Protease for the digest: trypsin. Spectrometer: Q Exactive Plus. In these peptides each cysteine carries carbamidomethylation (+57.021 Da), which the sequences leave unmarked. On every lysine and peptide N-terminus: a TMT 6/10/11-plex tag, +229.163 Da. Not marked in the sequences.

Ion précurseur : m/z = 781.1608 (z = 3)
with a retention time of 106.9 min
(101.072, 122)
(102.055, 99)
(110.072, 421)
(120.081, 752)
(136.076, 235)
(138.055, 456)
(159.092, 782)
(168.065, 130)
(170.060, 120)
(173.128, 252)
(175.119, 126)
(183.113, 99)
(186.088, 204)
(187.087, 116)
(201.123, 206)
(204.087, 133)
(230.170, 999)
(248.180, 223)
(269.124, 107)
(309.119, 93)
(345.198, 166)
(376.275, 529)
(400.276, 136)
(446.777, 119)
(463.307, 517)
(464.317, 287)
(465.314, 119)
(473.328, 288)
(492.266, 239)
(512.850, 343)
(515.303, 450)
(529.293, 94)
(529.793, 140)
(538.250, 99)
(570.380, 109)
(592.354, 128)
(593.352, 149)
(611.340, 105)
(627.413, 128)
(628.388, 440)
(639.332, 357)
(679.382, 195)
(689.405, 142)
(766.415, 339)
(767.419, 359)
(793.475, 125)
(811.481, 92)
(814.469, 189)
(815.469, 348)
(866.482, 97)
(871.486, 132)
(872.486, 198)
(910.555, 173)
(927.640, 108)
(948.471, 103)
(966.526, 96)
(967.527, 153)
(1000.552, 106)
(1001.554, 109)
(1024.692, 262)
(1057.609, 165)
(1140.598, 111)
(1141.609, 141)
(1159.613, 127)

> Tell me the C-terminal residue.
K, lysine.

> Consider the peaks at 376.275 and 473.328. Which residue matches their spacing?
Between the peaks lies a gap of 97.053, matching proline (P), for which the residue mass is 97.053.

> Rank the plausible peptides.
GLLGGPSVFIFPPKPK
Confidence in the match: very strong

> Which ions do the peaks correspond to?
y1 (376.275), y2 (473.328), y4 (927.640), y5 (1024.692), y5(2+) (512.850), b2 (400.276), b4 (570.380), b7 (811.481), b8 (910.555), b7-H2O (793.475), F immonium (120.081), intact tag (230.170)

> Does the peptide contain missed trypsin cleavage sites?
None were missed.